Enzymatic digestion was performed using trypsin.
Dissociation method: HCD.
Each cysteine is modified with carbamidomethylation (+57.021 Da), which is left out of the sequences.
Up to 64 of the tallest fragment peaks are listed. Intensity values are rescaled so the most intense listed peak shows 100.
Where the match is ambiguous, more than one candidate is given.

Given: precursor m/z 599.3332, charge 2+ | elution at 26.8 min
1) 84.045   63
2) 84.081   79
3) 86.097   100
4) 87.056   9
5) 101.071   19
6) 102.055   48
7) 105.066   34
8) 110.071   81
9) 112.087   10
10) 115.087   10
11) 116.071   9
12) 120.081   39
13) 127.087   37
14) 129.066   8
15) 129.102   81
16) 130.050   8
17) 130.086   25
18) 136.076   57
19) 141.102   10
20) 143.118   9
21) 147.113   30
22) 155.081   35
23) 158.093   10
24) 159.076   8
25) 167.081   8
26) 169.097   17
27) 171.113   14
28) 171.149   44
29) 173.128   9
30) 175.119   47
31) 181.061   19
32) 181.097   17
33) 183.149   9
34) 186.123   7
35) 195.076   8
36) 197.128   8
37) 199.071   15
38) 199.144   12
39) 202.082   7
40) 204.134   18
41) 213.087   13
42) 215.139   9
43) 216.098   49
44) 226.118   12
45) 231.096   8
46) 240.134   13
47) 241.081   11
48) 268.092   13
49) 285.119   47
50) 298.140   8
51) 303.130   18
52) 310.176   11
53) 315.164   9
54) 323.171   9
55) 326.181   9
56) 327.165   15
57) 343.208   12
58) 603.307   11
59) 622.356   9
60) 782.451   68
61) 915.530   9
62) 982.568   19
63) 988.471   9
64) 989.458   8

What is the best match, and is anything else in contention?
SQSLPTQLPAR 0.99

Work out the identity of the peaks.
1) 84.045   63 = imm(Q-NH3)
2) 84.081   79 = none
3) 86.097   100 = imm(L/I)
4) 87.056   9 = none
5) 101.071   19 = imm(Q)
6) 102.055   48 = none
7) 105.066   34 = none
8) 110.071   81 = none
9) 112.087   10 = imm(R-NH3)
10) 115.087   10 = none
11) 116.071   9 = none
12) 120.081   39 = none
13) 127.087   37 = none
14) 129.066   8 = none
15) 129.102   81 = none
16) 130.050   8 = none
17) 130.086   25 = none
18) 136.076   57 = none
19) 141.102   10 = none
20) 143.118   9 = none
21) 147.113   30 = none
22) 155.081   35 = none
23) 158.093   10 = y1-NH3+
24) 159.076   8 = none
25) 167.081   8 = none
26) 169.097   17 = none
27) 171.113   14 = none
28) 171.149   44 = none
29) 173.128   9 = none
30) 175.119   47 = y1+
31) 181.061   19 = none
32) 181.097   17 = none
33) 183.149   9 = none
34) 186.123   7 = none
35) 195.076   8 = none
36) 197.128   8 = none
37) 199.071   15 = b2-NH3+
38) 199.144   12 = none
39) 202.082   7 = none
40) 204.134   18 = none
41) 213.087   13 = none
42) 215.139   9 = none
43) 216.098   49 = b2+
44) 226.118   12 = none
45) 231.096   8 = none
46) 240.134   13 = none
47) 241.081   11 = none
48) 268.092   13 = none
49) 285.119   47 = b3-H2O+
50) 298.140   8 = none
51) 303.130   18 = b3+
52) 310.176   11 = none
53) 315.164   9 = none
54) 323.171   9 = none
55) 326.181   9 = y3-NH3+
56) 327.165   15 = internal PTQ
57) 343.208   12 = y3+
58) 603.307   11 = none
59) 622.356   9 = none
60) 782.451   68 = y7+
61) 915.530   9 = none
62) 982.568   19 = y9+
63) 988.471   9 = none
64) 989.458   8 = none

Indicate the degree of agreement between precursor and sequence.
A theoretical m/z of 599.3329 puts the error at +0.4 ppm.

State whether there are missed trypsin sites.
The peptide contains none.